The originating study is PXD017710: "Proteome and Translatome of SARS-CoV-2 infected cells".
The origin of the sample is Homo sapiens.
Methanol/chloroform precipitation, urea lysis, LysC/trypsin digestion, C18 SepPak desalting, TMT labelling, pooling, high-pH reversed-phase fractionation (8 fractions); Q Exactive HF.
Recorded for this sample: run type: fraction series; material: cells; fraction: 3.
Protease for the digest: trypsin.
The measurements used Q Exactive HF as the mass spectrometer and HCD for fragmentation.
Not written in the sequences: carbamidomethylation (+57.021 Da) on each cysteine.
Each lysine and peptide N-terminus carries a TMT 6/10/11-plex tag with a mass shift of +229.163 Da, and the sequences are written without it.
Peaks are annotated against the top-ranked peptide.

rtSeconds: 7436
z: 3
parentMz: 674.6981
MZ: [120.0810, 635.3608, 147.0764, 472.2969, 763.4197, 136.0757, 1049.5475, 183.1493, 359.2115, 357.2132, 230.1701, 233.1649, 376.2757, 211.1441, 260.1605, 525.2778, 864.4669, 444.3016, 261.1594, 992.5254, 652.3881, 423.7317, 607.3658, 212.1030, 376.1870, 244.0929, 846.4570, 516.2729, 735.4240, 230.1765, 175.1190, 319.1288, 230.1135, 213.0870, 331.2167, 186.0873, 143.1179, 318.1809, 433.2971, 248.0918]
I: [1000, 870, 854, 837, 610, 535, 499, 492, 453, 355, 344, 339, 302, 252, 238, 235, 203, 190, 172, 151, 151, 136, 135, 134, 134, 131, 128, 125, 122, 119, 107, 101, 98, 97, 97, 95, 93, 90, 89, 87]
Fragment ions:
120.0810  immonium F
136.0757  immonium Y
147.0764  y1
183.1493  internal PL-CO
186.0873  internal QG
211.1441  internal PL
212.1030  internal QT-H2O
230.1135  internal QT
230.1701  tag ion
233.1649  internal IF-CO
244.0929  internal DQ
260.1605  y2
261.1594  internal IF
318.1809  internal GIF
331.2167  a1
357.2132  y3
359.2115  b1
376.1870  internal FLD
444.3016  a2
472.2969  b2
607.3658  a3
635.3608  b3
735.4240  a4
763.4197  b4
846.4570  b5-H2O
864.4669  b5
992.5254  b6
1049.5475  b7
Best match: EIYQTQGIFLDQPLQ
Match probability: 0.99
Mods: only the fixed ones; Molecular formula: C90[13C]4H145N20[15N]O28; Calculated monoisotopic mass: 2021.0672 Da; Protein: Triacylglycerol hydrolase DDHD2 (DDHD2, O94830); Position in protein: 697-711; Protein's organism: Homo sapiens; Precursor neutral mass: 2021.072 Da; Residues the ladder does not order: I8-Q12